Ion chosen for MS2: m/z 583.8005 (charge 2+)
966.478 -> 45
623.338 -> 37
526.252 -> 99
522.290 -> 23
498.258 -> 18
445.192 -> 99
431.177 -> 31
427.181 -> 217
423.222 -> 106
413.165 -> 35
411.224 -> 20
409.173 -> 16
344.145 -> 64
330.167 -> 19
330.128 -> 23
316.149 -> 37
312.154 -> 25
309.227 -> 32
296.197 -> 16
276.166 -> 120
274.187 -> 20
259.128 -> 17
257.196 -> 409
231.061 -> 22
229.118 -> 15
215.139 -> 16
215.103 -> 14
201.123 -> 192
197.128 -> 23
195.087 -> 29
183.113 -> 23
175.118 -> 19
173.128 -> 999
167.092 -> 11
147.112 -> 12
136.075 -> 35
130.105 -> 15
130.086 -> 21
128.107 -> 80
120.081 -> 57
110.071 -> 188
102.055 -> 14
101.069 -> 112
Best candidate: TVDDITVFKE (firm)
PTMs: none
Formula: C52H83N11O19
Error: -0.2 ppm
Intensity explained: 59%
Backbone bonds with an ion: 6 of 9
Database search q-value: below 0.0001
Neutral mass: 1165.586 Da
Order not fixed by the main ion series: T1-V2, F8-E10
Peak labels: 102.055 -> imm(E); 120.081 -> imm(F); 173.128 -> a2; 183.113 -> b2-H2O; 197.128 -> internal IT-H2O; 201.123 -> b2; 215.103 -> internal VD; 215.139 -> internal IT; 229.118 -> internal DI; 231.061 -> internal DD; 259.128 -> y2-NH3; 312.154 -> internal DIT-H2O; 316.149 -> b3; 330.128 -> internal VDD; 330.167 -> internal DIT; 344.145 -> internal DDI; 413.165 -> b4-H2O; 423.222 -> y3; 431.177 -> b4; 445.192 -> internal DDIT; 522.290 -> y4; 526.252 -> b5-H2O; 623.338 -> y5; 966.478 -> y8

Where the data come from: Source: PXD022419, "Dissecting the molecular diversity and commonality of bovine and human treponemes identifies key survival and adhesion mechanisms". Sample conditions: material: cell pellet. Digest: trypsin. Instrument = Q Exactive.